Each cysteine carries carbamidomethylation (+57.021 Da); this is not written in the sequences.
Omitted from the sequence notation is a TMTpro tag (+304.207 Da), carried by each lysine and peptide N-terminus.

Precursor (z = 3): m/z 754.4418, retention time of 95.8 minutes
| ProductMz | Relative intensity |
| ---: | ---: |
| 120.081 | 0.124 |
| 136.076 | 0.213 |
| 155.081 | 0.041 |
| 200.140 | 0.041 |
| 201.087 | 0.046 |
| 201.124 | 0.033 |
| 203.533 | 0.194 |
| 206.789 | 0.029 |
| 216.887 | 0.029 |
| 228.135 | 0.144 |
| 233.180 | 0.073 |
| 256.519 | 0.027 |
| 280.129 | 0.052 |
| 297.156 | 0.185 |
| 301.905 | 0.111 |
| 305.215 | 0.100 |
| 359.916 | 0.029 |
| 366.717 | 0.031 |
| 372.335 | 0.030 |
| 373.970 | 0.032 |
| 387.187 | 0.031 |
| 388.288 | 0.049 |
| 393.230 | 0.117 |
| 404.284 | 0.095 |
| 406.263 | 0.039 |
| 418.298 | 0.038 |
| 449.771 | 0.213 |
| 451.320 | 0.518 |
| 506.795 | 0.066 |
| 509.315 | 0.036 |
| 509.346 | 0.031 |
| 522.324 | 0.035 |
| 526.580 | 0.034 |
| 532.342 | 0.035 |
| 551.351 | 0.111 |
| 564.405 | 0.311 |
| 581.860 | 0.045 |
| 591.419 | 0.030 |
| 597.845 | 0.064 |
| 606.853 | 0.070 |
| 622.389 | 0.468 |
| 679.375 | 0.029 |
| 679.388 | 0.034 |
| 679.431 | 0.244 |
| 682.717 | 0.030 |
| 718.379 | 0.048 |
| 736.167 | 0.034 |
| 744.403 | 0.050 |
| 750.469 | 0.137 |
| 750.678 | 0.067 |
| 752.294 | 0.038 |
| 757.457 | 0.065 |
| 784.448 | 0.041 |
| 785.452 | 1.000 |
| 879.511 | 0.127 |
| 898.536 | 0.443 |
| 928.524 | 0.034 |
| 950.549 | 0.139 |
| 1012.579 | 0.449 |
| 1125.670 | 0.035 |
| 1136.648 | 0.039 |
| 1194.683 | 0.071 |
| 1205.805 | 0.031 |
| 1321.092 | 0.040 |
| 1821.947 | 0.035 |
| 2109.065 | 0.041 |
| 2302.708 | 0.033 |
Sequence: VFAYINISVAEADLK - 0.99
Modifications: only the fixed ones; Chemical formula: C93[13C]14H171N19[15N]4O29; Error: +3.2 ppm; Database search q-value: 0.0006; Observed mass: 2260.304 Da
Annotated peaks: 451.320 is y(1), 564.405 is y(2), 679.431 is y(3), 750.469 is y(4), 879.511 is y(5), 950.549 is y(6), 1136.648 is y(8), 404.284 is b(1), 551.351 is b(2), 622.389 is b(3), 785.452 is b(4), 898.536 is b(5), 1012.579 is b(6), 1125.670 is b(7), 1194.683 is b(8)-H2O, 757.457 is a(4), 200.140 is int IN-CO, 201.087 is int AE, 201.124 is int IS, 228.135 is int IN, 387.187 is int SVAE, 120.081 is imm F, 136.076 is imm Y, 305.215 is intact tag

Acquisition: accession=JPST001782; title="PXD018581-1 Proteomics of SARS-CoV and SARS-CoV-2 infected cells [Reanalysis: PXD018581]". Experimental condition: organism: Homo sapiens; strain: H1299; material: cells. Protease used: trypsin. The spectra were recorded on Q Exactive HF-X.